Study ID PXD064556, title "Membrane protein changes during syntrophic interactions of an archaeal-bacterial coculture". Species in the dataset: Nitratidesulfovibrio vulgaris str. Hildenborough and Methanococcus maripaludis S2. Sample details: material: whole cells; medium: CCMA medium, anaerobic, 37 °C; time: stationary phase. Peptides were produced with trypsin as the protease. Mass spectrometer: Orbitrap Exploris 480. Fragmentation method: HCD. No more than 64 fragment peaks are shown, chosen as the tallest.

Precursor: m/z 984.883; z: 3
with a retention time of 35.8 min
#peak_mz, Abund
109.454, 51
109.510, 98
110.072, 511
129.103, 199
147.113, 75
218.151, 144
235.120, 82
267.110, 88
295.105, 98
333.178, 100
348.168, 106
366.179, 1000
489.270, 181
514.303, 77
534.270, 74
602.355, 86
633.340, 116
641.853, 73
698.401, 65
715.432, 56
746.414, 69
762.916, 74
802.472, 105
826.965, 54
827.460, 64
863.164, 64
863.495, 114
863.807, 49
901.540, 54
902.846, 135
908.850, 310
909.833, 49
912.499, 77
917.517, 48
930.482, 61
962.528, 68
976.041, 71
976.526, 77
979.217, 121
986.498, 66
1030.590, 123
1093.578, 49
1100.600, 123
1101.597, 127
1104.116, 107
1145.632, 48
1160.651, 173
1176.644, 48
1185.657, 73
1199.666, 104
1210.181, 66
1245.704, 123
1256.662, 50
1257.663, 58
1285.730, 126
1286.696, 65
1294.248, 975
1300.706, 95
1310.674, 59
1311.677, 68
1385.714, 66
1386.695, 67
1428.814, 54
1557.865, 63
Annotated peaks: 366.179 is b3, 1294.248 is y25^2, 110.072 is immonium H, 908.850 is y26^3, 129.103 is y1-H2O, 489.270 is y5, 1160.651 is y22^2, 218.151 is y2, 1285.730 is y25-NH3^2, 1245.704 is y24^2, 1030.590 is y10, 979.217 is p-NH3^3, 633.340 is b6, 863.495 is y25^3 iso1, 1104.116 is y21^2, 348.168 is b3-H2O, 802.472 is y8, 333.178 is y3, 1300.706 is y13, 267.110 is int(EH), 602.355 is y6, 235.120 is int(HP), 912.499 is b17^2, 147.113 is y1, 534.270 is b5, 762.916 is b14^2, 641.853 is b12^2, 746.414 is b7, 1210.181 is y23^2, 698.401 is b13^2, 827.460 is y16-NH3^2, 863.164 is y25^3, 1557.865 is y15, 715.432 is y7, 1428.814 is y14, 826.965 is b15^2, 901.540 is y9, 1145.632 is b11
Proposed sequence: VEHPAVLSLAQHLEKNGVEVSLLGVDAK - almost certain, 99%
Modified residues: none | Monoisotopic mass: 2951.6080 Da | Explained intensity: 76% | Backbone bonds with an ion: 21 of 27 | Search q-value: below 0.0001 | Taxon: Nitratidesulfovibrio vulgaris | Precursor neutral mass: 2951.627 Da | Residues the ladder does not order: V1-E2, S8-Q11, N16-G17, G24-V25